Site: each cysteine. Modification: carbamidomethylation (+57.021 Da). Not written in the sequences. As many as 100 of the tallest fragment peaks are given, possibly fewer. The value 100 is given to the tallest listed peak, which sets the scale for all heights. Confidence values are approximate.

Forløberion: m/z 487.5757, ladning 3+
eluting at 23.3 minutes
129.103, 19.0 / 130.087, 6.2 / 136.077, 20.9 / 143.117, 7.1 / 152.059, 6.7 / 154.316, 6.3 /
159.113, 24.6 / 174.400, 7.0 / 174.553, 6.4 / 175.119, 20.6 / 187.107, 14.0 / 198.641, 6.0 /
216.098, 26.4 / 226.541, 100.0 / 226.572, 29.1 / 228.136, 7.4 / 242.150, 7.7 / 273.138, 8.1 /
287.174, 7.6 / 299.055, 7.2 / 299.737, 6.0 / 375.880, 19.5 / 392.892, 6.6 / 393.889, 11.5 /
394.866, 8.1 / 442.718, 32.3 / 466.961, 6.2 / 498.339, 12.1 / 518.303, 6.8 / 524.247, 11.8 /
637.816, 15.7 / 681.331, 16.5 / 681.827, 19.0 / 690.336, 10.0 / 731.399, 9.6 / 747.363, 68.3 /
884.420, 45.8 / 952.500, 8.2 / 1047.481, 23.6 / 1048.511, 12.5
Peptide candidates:
- VSGAVYHGGDELTR 99%
Formula: C62H97N19O22
Calculated mass: 1459.7056 Da
Error: -0.2 ppm
Share of listed intensity explained: 53%
Backbone bonds with an ion: 8 of 13
From protein: sphinganine-1-phosphate aldolase (FOMPIDRAFT_1113557, S8EHW3)
Residues: 138-151
Precursor neutral mass: 1459.705 Da
Stretches of unproven order: G3-V5, G9-D10, E11-T13
Assigned peaks: imm Y = 136.077, a2 = 159.113, y1 = 175.119, b2 = 187.107, SGA internal = 216.098, GAV internal = 228.136, y8^2 = 442.718, y4 = 518.303, y9^2 = 524.247, y12^2 = 637.816, y13^2 = 681.331, y13^2+i = 681.827, y6 = 690.336, y7 = 747.363, y8 = 884.420, y9 = 1047.481

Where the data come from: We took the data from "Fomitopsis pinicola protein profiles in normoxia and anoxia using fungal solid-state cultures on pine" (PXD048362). Sample organism: Fomitopsis pinicola. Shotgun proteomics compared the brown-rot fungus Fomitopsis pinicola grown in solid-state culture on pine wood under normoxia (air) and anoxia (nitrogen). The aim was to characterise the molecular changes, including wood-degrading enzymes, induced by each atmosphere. Proteins were cut into peptides with trypsin. Instrument used: Orbitrap Exploris 480.